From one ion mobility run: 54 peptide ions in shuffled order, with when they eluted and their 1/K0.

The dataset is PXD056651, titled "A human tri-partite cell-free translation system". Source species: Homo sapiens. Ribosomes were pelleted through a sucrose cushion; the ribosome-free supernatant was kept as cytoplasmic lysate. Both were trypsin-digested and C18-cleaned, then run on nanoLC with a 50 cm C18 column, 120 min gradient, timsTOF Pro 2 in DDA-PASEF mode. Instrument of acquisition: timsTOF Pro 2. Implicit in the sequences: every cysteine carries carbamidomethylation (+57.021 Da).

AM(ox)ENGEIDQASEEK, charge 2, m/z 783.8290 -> 1/K0 0.978, RT 18.0 min
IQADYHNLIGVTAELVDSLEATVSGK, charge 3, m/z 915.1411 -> 1/K0 1.006, RT 105.6 min
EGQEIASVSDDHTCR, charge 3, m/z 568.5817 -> 1/K0 0.849, RT 22.2 min
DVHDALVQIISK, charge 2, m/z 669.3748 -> 1/K0 0.971, RT 77.0 min
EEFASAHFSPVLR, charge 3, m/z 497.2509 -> 1/K0 0.810, RT 61.6 min
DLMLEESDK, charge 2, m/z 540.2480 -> 1/K0 0.849, RT 44.8 min
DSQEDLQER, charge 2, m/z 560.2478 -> 1/K0 0.871, RT 14.7 min
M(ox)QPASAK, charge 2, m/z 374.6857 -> 1/K0 0.740, RT 3.7 min
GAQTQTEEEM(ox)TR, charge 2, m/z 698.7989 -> 1/K0 0.931, RT 9.6 min
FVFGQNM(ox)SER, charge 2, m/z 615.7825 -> 1/K0 0.899, RT 41.4 min
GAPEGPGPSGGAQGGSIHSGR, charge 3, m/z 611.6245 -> 1/K0 0.887, RT 18.2 min
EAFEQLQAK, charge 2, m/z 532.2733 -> 1/K0 0.849, RT 36.5 min
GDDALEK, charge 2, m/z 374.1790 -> 1/K0 0.711, RT 10.8 min
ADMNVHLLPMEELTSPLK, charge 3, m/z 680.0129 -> 1/K0 0.885, RT 93.6 min
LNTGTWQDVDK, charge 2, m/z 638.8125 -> 1/K0 0.926, RT 43.6 min
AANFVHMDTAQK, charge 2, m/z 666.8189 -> 1/K0 0.944, RT 30.4 min
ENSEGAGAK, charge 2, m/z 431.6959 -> 1/K0 0.735, RT 0.8 min
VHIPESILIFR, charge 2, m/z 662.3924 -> 1/K0 0.986, RT 84.5 min
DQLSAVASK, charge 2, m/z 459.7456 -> 1/K0 0.789, RT 25.3 min
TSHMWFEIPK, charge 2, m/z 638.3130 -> 1/K0 0.960, RT 68.3 min
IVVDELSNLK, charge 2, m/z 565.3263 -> 1/K0 0.910, RT 65.7 min
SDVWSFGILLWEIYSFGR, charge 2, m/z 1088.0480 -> 1/K0 1.208, RT 106.6 min
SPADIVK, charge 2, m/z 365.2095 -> 1/K0 0.713, RT 24.1 min
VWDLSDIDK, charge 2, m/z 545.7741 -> 1/K0 0.841, RT 70.1 min
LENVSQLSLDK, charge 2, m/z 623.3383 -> 1/K0 0.938, RT 53.4 min
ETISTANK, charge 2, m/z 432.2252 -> 1/K0 0.755, RT 10.5 min
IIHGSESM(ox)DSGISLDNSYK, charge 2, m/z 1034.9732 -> 1/K0 1.146, RT 43.3 min
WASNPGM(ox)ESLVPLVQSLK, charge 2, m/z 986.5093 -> 1/K0 1.152, RT 94.3 min
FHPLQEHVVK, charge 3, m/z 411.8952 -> 1/K0 0.726, RT 25.3 min
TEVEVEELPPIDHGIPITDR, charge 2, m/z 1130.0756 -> 1/K0 1.265, RT 81.0 min
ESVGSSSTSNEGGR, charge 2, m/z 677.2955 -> 1/K0 0.926, RT 9.5 min
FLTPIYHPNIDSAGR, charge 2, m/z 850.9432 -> 1/K0 1.071, RT 65.7 min
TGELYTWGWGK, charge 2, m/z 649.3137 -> 1/K0 0.924, RT 75.7 min
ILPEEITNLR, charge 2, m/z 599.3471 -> 1/K0 0.918, RT 68.8 min
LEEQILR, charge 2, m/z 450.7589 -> 1/K0 0.795, RT 40.3 min
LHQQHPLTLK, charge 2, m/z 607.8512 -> 1/K0 0.931, RT 17.3 min
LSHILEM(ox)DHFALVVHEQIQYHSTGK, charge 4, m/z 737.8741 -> 1/K0 0.927, RT 65.2 min
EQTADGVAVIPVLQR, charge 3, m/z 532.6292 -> 1/K0 0.873, RT 79.4 min
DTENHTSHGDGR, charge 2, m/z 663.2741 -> 1/K0 0.892, RT 0.9 min
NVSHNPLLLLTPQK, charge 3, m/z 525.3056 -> 1/K0 0.802, RT 71.6 min
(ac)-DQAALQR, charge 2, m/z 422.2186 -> 1/K0 0.743, RT 12.4 min
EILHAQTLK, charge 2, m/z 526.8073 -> 1/K0 0.863, RT 28.3 min
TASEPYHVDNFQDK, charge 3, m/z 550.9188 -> 1/K0 0.775, RT 34.7 min
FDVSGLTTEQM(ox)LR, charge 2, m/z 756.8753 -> 1/K0 1.017, RT 68.6 min
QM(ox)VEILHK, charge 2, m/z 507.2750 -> 1/K0 0.822, RT 24.4 min
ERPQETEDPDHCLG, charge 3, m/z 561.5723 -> 1/K0 0.749, RT 21.8 min
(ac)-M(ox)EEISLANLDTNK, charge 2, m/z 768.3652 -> 1/K0 1.048, RT 78.8 min
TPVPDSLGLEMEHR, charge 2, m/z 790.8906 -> 1/K0 1.072, RT 60.5 min
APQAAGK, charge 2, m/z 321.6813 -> 1/K0 0.667, RT 3.0 min
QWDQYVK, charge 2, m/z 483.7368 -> 1/K0 0.849, RT 39.0 min
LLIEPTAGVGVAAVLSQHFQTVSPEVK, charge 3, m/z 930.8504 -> 1/K0 1.205, RT 104.0 min
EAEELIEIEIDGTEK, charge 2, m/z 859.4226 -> 1/K0 1.107, RT 80.3 min
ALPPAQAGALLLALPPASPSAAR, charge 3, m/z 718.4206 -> 1/K0 1.007, RT 103.9 min
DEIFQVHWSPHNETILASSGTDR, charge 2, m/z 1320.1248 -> 1/K0 1.295, RT 76.5 min